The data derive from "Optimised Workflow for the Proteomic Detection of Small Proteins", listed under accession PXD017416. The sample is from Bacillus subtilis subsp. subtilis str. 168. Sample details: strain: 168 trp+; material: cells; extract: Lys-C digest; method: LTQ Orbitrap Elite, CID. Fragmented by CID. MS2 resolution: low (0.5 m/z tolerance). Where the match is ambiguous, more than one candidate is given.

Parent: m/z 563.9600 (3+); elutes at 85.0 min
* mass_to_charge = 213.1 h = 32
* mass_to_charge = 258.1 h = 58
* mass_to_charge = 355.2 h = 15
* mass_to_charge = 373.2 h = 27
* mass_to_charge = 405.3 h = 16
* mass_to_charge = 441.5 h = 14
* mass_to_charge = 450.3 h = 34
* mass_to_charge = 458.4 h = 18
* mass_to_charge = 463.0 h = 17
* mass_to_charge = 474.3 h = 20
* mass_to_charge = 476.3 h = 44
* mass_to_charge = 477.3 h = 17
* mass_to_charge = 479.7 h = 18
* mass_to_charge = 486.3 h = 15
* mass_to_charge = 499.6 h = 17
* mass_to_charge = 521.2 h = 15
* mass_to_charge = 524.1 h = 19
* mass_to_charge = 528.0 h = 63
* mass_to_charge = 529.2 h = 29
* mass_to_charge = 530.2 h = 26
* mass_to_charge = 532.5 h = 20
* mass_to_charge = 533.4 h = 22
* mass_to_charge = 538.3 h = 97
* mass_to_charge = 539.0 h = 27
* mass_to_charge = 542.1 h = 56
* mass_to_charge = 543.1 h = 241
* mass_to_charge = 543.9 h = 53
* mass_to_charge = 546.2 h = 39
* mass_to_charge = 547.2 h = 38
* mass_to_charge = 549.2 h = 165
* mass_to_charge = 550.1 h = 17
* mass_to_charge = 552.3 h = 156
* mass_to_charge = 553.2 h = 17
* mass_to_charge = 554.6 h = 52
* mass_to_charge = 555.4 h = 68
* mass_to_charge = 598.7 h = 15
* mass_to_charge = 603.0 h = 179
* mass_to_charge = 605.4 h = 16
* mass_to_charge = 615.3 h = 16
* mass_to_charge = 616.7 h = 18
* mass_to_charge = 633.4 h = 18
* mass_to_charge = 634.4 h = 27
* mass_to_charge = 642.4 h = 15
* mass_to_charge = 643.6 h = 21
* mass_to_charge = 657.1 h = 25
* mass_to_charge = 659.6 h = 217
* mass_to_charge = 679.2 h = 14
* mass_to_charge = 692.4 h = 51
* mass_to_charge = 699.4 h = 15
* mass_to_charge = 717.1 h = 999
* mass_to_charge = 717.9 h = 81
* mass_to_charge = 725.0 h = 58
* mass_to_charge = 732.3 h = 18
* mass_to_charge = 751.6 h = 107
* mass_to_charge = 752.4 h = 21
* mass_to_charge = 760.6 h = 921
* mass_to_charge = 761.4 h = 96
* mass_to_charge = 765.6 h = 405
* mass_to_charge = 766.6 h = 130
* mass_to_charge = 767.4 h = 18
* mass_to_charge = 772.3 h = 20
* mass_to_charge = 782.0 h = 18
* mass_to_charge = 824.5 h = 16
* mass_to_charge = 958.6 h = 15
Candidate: (cam)-LSDIEQRVSESIEK
Chance of being right: 85%
Modified residues: carbamidomethylation on the N-terminus
Molecular formula: C70H120N20O28
Monoisotopic mass: 1688.8581 Da
Precursor mass error: +0.0 ppm
Share of listed intensity explained: 57%
Backbone bonds with an ion: 10 of 13
Protein match: Acetoin:2,6-dichlorophenolindophenol oxidoreductase subunit alpha (acoA, O31404)
Protein positions: 291-304
Observed mass: 1688.858 Da
Identified fragments:
| m/z | ion |
|---|---|
| 373.2 | b3 |
| 450.3 | b7++ |
| 474.3 | y8++ |
| 476.3 | y4 |
| 477.3 | y4 iso1 |
| 538.3 | y9++ |
| 543.1 | b9++ |
| 603.0 | y10++ |
| 659.6 | y11++ |
| 692.4 | y6 |
| 717.1 | y12++ |
| 751.6 | y13-H2O++ |
| 760.6 | y13++ |